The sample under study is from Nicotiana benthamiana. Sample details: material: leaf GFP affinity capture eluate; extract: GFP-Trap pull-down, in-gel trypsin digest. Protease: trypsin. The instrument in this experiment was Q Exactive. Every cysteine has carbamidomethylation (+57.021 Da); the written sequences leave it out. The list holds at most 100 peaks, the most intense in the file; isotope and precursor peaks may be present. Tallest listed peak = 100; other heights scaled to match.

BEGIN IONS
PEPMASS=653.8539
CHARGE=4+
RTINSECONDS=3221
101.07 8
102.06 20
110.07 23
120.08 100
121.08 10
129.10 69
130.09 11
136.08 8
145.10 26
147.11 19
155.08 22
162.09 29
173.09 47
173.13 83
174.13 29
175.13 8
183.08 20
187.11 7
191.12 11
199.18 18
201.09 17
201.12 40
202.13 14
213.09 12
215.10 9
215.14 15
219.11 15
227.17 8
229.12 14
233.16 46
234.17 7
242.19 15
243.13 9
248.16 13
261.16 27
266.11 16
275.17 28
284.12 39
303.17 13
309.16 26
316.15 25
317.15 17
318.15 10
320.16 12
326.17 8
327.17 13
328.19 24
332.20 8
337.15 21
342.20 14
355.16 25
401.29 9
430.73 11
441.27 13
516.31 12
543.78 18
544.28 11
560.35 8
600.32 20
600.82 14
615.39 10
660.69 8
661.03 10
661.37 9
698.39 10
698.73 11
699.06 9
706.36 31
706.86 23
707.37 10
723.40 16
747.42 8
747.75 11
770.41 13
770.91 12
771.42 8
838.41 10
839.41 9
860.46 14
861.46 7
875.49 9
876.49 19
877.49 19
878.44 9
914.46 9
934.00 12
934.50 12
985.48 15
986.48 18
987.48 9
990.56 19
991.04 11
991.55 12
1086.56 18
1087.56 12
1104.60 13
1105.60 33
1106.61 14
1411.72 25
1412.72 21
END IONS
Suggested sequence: EATAFLLDVLKPDLPEHSFLQTK
Certainty: confident
PTMs: none; Chemical formula: C121H190N28O36; Monoisotopic mass: 2611.3898 Da; Error: -1.2 ppm; Explained intensity: 50%; Bond coverage: 14 of 22; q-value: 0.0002; Precursor neutral mass: 2611.386 Da
Fragment annotation:
F immonium: 120.08
y1-18: 129.10
a2: 173.09
b3-18: 284.12
y12(2+): 706.36
y12: 1411.72
b4-18: 355.16
LDV internal: 328.19
H immonium: 110.07
y12(2+) isotope: 706.86
y12 isotope: 1412.72
b2-18: 183.08
y10(2+): 600.32
a1: 102.06
y15(2+): 876.49
y1: 147.11
y9: 1086.56
y9(2+): 543.78
b2: 201.09
y6: 723.40
y7: 860.46
y10(2+) isotope: 600.82
LLD internal: 342.20
y2: 248.16
y13(2+): 770.41
LLDV internal: 441.27
y13(2+) isotope: 770.91
TAF internal: 320.16
y16(2+): 934.00
y16(2+) isotope: 934.50
y9 isotope: 1087.56
y7(2+): 430.73
y18(3+) isotope: 698.73
y1-17: 130.09
y9(2+) isotope: 544.28
y19(3+) isotope: 747.75
F immonium isotope: 121.08
y18(3+): 698.39
y17(3+) isotope: 661.03
y12(2+) 2nd isotope: 707.37
y18(3+) 2nd isotope: 699.06
y17(3+) 2nd isotope: 661.37
AFL internal: 332.20
y17(3+): 660.69
PDL internal: 326.17
Q immonium: 101.07
y19(3+): 747.42
y7 isotope: 861.46